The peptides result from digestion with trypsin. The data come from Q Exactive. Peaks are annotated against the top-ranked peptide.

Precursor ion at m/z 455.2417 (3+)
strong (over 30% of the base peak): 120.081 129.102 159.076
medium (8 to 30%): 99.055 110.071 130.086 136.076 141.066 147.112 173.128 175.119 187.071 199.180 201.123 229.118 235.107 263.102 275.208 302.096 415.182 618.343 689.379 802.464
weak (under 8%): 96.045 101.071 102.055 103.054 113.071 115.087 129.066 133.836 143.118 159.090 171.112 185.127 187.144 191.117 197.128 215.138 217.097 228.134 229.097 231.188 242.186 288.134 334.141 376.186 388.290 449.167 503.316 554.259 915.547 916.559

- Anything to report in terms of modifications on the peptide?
  Nope.

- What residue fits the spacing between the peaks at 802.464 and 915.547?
  Between the peaks lies a gap of 113.083, matching leucine or isoleucine (L/I), for which the residue mass is 113.084.

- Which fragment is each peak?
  [(147.11, "y1 +K"), (275.21, "y2 +K"), (388.29, "y3 +L"), (503.32, "y4 +D"), (618.34, "y5 +D"), (689.38, "y6 +A"), (802.46, "y7 +I"), (915.55, "y8 +L"), (187.07, "b2 +DA"), (334.14, "b3 +F"), (449.17, "b4 +D"), (129.10, "y1-H2O"), (130.09, "y1-NH3"), (159.08, "a2"), (185.13, "int(IA)"), (201.12, "int(DL-CO)"), (229.12, "int(DL)"), (235.11, "int(FD-CO)"), (242.19, "int(LK)"), (263.10, "int(FD)"), (302.10, "int(ADD)"), (376.19, "int(FDL)"), (415.18, "int(IADD)"), (120.08, "F immonium")]

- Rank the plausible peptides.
  DAFDLIADDLKK (prob. 99%)

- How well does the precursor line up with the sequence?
  Calc. m/z 455.2416, error +0.1 ppm.

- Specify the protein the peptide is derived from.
  Uncharacterized protein (PANT1444_LOCUS19999, A0A7S0NEY2), residues 81 to 92.